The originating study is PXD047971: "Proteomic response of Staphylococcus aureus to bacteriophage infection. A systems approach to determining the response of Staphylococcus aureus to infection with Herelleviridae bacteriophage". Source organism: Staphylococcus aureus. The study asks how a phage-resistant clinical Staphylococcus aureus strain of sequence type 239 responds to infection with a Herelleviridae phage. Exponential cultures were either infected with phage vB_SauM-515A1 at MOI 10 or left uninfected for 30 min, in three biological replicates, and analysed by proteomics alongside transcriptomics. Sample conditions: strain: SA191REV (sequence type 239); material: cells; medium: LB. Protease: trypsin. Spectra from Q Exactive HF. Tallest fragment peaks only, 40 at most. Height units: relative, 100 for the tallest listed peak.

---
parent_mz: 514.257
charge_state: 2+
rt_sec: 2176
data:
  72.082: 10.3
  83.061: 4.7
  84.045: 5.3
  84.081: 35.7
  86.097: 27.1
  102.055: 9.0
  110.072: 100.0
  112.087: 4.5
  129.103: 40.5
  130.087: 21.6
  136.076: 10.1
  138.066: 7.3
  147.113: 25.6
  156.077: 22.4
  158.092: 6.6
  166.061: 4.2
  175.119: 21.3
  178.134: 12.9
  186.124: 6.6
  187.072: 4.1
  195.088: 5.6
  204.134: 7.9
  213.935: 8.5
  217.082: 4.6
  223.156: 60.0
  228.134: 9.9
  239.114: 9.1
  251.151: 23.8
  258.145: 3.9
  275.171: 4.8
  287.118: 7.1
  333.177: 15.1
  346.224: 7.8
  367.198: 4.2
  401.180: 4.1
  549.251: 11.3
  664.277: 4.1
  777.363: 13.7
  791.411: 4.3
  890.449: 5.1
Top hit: HILDSEGEK - 0.99
Mods: none; Theoretical neutral mass: 1026.4982 Da; Explained intensity: 70%; Bond coverage: 6 of 8
Ions assigned:
ion	m/z
y1	147.113
y3	333.177
y5	549.251
y6	664.277
y7	777.363
y8	890.449
b2	251.151
y1-18	129.103
y1-17	130.087
y2-18	258.145
b3-18	346.224
a2	223.156
EG internal	187.072
SE internal	217.082
immonium E-18	84.045
immonium K-17	84.081
immonium L/I	86.097
immonium E	102.055
immonium H	110.072